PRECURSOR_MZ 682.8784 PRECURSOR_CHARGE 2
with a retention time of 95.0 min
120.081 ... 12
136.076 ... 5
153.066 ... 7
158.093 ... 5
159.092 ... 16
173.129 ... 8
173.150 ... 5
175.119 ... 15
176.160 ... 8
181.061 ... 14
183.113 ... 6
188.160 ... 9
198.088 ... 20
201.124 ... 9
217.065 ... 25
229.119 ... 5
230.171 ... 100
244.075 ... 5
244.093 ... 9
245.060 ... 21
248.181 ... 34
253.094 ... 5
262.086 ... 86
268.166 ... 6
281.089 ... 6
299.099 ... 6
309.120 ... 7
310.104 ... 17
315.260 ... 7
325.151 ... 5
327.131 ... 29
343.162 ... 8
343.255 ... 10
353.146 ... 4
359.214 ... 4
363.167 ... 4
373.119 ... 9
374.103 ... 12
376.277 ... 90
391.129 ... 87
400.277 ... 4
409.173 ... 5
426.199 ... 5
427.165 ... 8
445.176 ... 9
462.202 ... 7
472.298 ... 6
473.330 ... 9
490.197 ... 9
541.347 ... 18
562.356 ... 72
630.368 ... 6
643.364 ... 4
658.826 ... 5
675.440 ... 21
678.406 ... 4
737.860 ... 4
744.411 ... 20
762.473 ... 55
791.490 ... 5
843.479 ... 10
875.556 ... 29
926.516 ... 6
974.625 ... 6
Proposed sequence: M[+15.9949]NEVISLWK[+229.1629]
Estimated confidence: 99%
Calculated mass: 1363.7373 Da | Precursor mass error: +3.6 ppm | Bonds covered: 7 of 8 | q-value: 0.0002 | Protein: Spectrin alpha chain, non-erythrocytic 1 (Sptan1, P16546) | Location: 653-661 | Measured neutral mass: 1363.742 Da | Order taken from the database: M1-N2
Fragment matches: 230.171 tag ion | 376.277 y1 | 391.129 b3 | 262.086 b2 | 562.356 y2 | 762.473 y4 | 327.131 b3-CH4SO | 875.556 y5 | 245.060 b2-NH3 | 675.440 y3 | 198.088 b2-CH4SO | 159.092 imm W | 374.103 b3-NH3 | 244.093 internal NE | 490.197 b4 | 201.124 internal IS | 373.119 b3-H2O | 173.129 internal IS-CO | 343.162 internal NEV | 462.202 a4 | 974.625 y6 | 183.113 internal IS-H2O | 426.199 b4-CH4SO | 229.119 internal EV | 325.151 internal NEV-H2O | 244.075 b2-H2O

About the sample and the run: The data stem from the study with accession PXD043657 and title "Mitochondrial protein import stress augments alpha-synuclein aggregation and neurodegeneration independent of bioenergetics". The sample comes from Mus musculus. The sample: material: spinal cord, Triton X-100 insoluble fraction; extract: 0.5% Triton X-100 insoluble fraction. Enzyme: trypsin. The instrument in this experiment was Orbitrap Fusion Lumos.